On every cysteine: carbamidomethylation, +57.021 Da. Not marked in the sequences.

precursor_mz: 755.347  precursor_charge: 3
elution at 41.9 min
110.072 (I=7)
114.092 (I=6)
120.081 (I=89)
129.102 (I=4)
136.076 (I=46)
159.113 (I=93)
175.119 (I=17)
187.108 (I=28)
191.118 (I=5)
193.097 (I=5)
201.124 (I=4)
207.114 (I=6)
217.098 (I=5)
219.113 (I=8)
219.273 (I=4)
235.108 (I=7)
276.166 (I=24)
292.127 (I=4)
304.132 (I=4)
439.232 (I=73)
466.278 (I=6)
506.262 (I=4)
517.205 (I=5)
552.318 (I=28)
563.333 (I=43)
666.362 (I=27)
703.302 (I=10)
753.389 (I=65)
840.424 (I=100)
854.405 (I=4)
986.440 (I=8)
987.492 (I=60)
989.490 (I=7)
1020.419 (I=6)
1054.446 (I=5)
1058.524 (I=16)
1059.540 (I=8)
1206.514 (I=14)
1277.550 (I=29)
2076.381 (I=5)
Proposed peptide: SVSEYHPADGYAFSSNIYTR, probability 99%
Mods: none; Molecular formula: C101H142N26O34; Intensity explained: 86%; Cleavages seen: 12 of 19; Source protein: Epidermal growth factor receptor kinase substrate 8 (EPS8, Q12929); Measured neutral mass: 2263.019 Da; Stretches of unproven order: S1-V2, S3-H6, P7-D9, G10-Y11
Identified fragments: 175.119 is y1 | 276.166 is y2 | 439.232 is y3 | 552.318 is y4 | 666.362 is y5 | 753.389 is y6 | 840.424 is y7 | 987.492 is y8 | 1058.524 is y9 | 187.108 is b2 | 703.302 is b6 | 986.440 is b9 | 1206.514 is b11 | 1277.550 is b12 | 159.113 is a2 | 191.118 is internal AF-CO | 207.114 is internal YA-CO | 219.113 is internal AF | 235.108 is internal YA | 517.205 is internal SEYH | 110.072 is immonium H | 120.081 is immonium F | 136.076 is immonium Y

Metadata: The sample was sourced from Homo sapiens. Acquired with HCD fragmentation.